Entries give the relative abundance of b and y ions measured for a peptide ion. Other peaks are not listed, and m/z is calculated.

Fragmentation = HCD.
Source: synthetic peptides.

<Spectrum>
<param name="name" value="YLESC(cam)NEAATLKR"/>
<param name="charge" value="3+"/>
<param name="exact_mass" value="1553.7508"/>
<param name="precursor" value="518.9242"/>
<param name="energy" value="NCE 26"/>
<x>902.5054 788.4625 696.3510 659.4199 639.8090 588.3828 575.2877 531.7717 517.3456 451.7563 416.2980 406.1973 330.2136 303.2139 277.1547 175.1190</x>
<relInt>4 3 28 9 100 9 35 9 4 3 2 3 2 2 19 3</relInt>
<ann>"y8" "y7" "y12^2" "y6" "y11^2" "y5" "y10^2" "y9^2" "y4" "y8^2" "y3" "b3" "y6^2" "y2" "b2" "y1"</ann>
</Spectrum>

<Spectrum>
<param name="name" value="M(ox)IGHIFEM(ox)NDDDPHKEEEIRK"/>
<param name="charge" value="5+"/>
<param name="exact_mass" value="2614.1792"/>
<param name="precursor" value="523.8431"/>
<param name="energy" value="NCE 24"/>
<x>991.4376 844.4022 812.8817 755.8602 725.7843 715.3596 698.3468 683.3057 668.2708 640.8333 634.2829 591.2687 583.3198 568.2912 542.2569 534.7935 504.2426 496.2224 466.2640 465.9003 455.2071 427.5580 422.7047 416.2980 402.2165 389.2156 337.6952 273.1739 261.1267 208.6526 147.1128</x>
<relInt>1 3 2 1 5 2 4 5 2 3 4 3 16 2 5 7 4 3 1 5 3 4 2 1 1 100 1 1 2 2 2</relInt>
<ann>"b8" "b7" "y13^2" "y12^2" "b12^2" "b6" "y11^2" "y16^3" "b11^2" "y10^2" "y15^3" "y14^3" "y9^2" "b5" "y13^3" "y8^2" "y12^3" "b8^2" "y7^2" "y11^3" "b4" "y10^3" "b7^2" "y3" "y6^2" "y9^3" "y5^2" "y4^2" "b2" "y3^2" "y1"</ann>
</Spectrum>

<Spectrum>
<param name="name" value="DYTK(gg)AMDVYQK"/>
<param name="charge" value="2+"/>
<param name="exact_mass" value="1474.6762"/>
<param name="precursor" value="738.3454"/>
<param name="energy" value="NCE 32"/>
<x>1197.5933 1096.5455 854.4077 783.3705 652.3301 599.3002 548.7764 537.3031 438.2347 279.0975 275.1714 147.1128</x>
<relInt>25 37 100 49 30 29 20 23 43 42 30 39</relInt>
<ann>"y9" "y8" "y7" "y6" "y5" "y9^2" "y8^2" "y4" "y3" "b2" "y2" "y1"</ann>
</Spectrum>

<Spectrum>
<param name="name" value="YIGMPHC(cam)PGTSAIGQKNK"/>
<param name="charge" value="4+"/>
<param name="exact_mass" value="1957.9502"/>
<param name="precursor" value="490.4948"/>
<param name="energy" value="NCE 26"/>
<x>1260.6365 1100.6058 845.4839 758.4519 747.8777 699.3513 687.4148 630.8219 599.3029 574.3307 562.2694 561.6082 550.8066 542.6011 517.3093 502.2802 498.9209 473.7694 466.5700 423.2456 420.8837 389.2507 379.7296 367.5401 344.2110 334.1761 287.6690 277.1547 261.1557 147.1128</x>
<relInt>1 3 4 5 34 9 12 17 22 30 46 100 19 4 2 2 96 1 6 7 2 1 3 2 8 5 4 16 4 3</relInt>
<ann>"y12" "y11" "y8" "y7" "y14^2" "y13^2" "y6" "y12^2" "y17^3" "y5" "b5" "y16^3" "y11^2" "y15^3" "y4" "y10^2" "y14^3" "y9^2" "y13^3" "y8^2" "y12^3" "y3" "y7^2" "y11^3" "y6^2" "b3" "y5^2" "b2" "y2" "y1"</ann>
</Spectrum>

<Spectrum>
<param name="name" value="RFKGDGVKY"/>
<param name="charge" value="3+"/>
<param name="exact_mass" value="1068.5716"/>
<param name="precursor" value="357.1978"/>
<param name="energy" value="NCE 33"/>
<x>760.4100 661.3416 604.3202 489.2932 466.2660 432.2718 331.1745 310.1761 304.1768 302.6637 245.1503 182.0812</x>
<relInt>39 86 70 30 17 39 18 67 73 25 22 100</relInt>
<ann>"b7" "b6" "b5" "b4" "y4" "b3" "b6^2" "y2" "b2" "b5^2" "b4^2" "y1"</ann>
</Spectrum>

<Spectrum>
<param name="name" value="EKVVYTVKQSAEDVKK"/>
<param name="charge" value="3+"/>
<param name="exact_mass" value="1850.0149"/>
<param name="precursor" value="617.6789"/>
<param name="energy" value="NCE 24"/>
<x>904.4734 852.9620 819.4611 797.4460 788.9145 776.4149 747.9117 739.3803 698.3776 689.3828 618.3457 616.8459 566.3220 516.7878 456.2816 452.7404 374.2762 357.2133 275.2078 258.1448 147.1128</x>
<relInt>4 3 1 37 3 6 23 6 18 3 100 8 1 4 3 3 6 8 1 4 7</relInt>
<ann>"y8" "b15^2" "b7" "y14^2" "b14^2" "y7" "y13^2" "b13^2" "y12^2" "y6" "y5" "y11^2" "y10^2" "y9^2" "b4" "y8^2" "y3" "b3" "y2" "b2" "y1"</ann>
</Spectrum>

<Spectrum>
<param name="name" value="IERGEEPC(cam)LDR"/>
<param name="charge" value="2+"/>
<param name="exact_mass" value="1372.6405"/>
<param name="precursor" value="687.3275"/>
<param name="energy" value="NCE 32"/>
<x>1199.5361 975.4200 789.3560 714.3417 660.3134 585.2991 566.2642 175.1190</x>
<relInt>83 50 17 67 83 17 50 100</relInt>
<ann>"b10" "y8" "y6" "b6" "y5" "b5" "y9^2" "y1"</ann>
</Spectrum>

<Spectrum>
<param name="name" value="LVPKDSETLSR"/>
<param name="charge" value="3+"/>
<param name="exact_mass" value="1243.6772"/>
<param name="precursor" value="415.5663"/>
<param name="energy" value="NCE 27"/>
<x>935.4792 807.3843 692.3574 605.3253 566.3038 516.7697 476.2827 468.2433 375.2350 262.1510 213.1598 175.1190</x>
<relInt>6 35 9 2 2 100 7 19 5 5 14 2</relInt>
<ann>"y8" "y7" "y6" "y5" "y10^2" "y9^2" "y4" "y8^2" "y3" "y2" "b2" "y1"</ann>
</Spectrum>

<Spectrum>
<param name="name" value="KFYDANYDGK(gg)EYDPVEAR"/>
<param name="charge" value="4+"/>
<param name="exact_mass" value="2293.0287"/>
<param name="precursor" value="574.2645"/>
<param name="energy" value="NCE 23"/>
<x>902.4043 862.3654 849.4101 778.3548 739.3409 723.3203 696.8231 686.3468 639.3097 625.2980 610.7990 571.3198 557.2533 554.2609 474.2671 439.2340 375.1987 370.1741 343.6770 286.1635 246.1561 175.1190</x>
<relInt>12 64 9 13 46 19 37 13 25 24 7 100 11 16 15 12 70 5 15 87 12 5</relInt>
<ann>"b7" "b13^2" "y7" "y12^2" "b6" "b11^2" "y11^2" "y6" "y10^2" "b5" "y9^2" "y5" "y13^3" "b4" "y4" "b3" "y3" "b6^2" "y6^2" "y5^2" "y2" "y1"</ann>
</Spectrum>

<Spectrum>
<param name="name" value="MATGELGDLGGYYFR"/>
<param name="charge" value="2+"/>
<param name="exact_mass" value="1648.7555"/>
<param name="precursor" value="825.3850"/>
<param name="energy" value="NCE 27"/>
<x>1518.7223 1447.6852 1346.6376 1289.6161 1160.5735 1047.4894 1002.4561 990.4680 945.4346 888.4131 875.4410 775.3291 762.3569 759.8648 724.3463 705.3355 673.8224 660.3021 648.3140 603.2807 580.7904 490.1966 485.2507 361.1540 322.1874 304.1326 203.0849 175.1190</x>
<relInt>2 15 26 12 53 100 1 23 1 3 32 6 50 3 14 7 2 2 4 9 4 14 11 4 6 11 15 5</relInt>
<ann>"y14" "y13" "y12" "y11" "y10" "y9" "b11" "y8" "b10" "b9" "y7" "b8" "y6" "y14^2" "y13^2" "y5" "y12^2" "b7" "y4" "b6" "y10^2" "b5" "y3" "b4" "y2" "b3" "b2" "y1"</ann>
</Spectrum>